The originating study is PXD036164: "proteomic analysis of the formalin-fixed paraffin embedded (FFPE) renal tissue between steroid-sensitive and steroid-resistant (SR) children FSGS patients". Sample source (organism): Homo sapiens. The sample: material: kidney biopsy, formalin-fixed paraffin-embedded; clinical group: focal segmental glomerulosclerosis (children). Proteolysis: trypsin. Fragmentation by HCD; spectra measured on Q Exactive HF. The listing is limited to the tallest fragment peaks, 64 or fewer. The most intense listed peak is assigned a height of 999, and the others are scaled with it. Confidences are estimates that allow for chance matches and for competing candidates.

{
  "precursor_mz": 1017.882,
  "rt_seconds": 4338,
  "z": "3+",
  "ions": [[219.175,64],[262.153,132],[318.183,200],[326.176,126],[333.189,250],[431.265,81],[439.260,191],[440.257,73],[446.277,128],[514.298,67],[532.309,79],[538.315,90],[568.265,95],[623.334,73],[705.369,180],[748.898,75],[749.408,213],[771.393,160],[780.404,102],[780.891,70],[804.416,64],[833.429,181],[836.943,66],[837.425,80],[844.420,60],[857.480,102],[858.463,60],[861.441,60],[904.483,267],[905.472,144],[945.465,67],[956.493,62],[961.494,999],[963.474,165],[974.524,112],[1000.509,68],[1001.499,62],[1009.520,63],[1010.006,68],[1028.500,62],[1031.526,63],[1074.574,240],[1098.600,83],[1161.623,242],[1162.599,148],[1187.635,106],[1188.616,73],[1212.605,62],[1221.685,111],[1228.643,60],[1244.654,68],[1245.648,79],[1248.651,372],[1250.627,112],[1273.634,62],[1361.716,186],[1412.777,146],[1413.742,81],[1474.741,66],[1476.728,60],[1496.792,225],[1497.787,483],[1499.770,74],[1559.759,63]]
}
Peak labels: 262.153 is y2 | 318.183 is b3 | 333.189 is y3 | 431.265 is b4 | 446.277 is y4 | 514.298 is b5-18 | 532.309 is b5 | 705.369 is y6 | 780.404 is b17-18^2 | 780.891 is b17-17^2 | 804.416 is b9 | 833.429 is y7 | 836.943 is b18-18^2 | 837.425 is b18-17^2 | 861.441 is b10 | 904.483 is y8 | 961.494 is y9 | 974.524 is b11 | 1074.574 is y10 | 1161.623 is y11 | 1187.635 is b13 | 1244.654 is b14 | 1245.648 is b14 iso1 | 1248.651 is y12 | 1361.716 is y13 | 1476.728 is b16 | 1559.759 is b17-18
Assignment: VAFITGGGTGLGK[+27.9949]GMTTLLSSLGAQC[+57.0215]VIASR
P(correct): 0.90
Modified residues: formylation on K13 and carbamidomethylation on C26; Theoretical neutral mass: 3050.5893 Da; Bonds covered: 20 of 30; Source protein: 2,4-dienoyl-CoA reductase [(3E)-enoyl-CoA-producing], mitochondrial (DECR1, Q16698); Position in protein: 61-91; Observed mass: 3050.624 Da; Residues whose order the peaks leave open: V1-F3, G6-T9, G12-K13, M15-T16, T17-L18, C26-V27, S30-R31